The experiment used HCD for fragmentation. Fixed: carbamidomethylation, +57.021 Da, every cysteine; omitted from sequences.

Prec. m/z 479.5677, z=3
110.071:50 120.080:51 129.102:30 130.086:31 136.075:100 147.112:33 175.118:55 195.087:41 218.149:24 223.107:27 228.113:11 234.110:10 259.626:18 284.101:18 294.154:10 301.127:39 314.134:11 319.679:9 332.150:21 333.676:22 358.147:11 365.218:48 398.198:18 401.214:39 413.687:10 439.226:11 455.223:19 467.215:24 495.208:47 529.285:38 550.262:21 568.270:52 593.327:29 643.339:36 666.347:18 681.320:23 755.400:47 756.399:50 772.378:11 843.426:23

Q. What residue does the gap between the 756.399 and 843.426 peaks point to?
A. Observed difference: 87.027. Matching residue: serine (S). Residue mass: 87.032.

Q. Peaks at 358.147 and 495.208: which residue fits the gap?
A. That is a gap of 137.061, so it matches histidine (H) (residue mass 137.059).

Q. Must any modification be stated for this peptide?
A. None to report.

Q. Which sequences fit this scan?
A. YHGHVSYLDFAK
Confidence: firm, 99%
Other possibilities: none

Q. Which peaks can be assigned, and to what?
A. y_1 147.112; y_2 218.149; y_3 365.218; y_5 593.327; y_6 756.399; y_7 843.426; b_2 301.127; b_3 358.147; b_4 495.208; b_6 681.320; y_1-H2O 129.102; y_1-NH3 130.086; b_6-H2O^2 332.150; b_7-H2O^2 413.687; a_4 467.215; int. HG 195.087; int. GHV 294.154; imm H 110.071; imm F 120.080; imm Y 136.075

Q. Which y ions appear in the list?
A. y1, y2, y3, y5, y6 and y7.